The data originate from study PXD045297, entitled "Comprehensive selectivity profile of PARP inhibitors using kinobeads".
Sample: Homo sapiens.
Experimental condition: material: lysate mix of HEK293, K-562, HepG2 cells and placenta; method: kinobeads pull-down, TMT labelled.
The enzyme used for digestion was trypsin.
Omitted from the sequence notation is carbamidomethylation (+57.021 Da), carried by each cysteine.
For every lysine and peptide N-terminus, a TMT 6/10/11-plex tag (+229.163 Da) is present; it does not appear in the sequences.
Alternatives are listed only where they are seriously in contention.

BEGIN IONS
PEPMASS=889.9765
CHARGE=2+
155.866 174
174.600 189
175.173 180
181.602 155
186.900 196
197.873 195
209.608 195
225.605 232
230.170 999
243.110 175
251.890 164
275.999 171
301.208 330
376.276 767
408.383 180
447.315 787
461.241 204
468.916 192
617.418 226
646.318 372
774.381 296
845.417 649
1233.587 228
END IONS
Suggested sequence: ACANQASETAVAK
Match confidence: 0.99
Also possible: -
Formula: C68[13C]8H129N19[15N]2O25S
Calculated monoisotopic mass: 1777.9398 Da
Precursor error: -0.8 ppm
Matched intensity: 69%
Cleavages seen: 9 of 12
Neutral mass: 1777.938 Da
Peptide ends: one end was not made by the enzyme
Order not fixed by the main ion series: A3-N4, S7-T9
Explained peaks:
mz,ion
230.170,intact tag
243.110,int(NQ)
301.208,b1
376.276,y1
447.315,y2
461.241,b2
617.418,y4
646.318,b4
774.381,b5
845.417,b6
1233.587,b10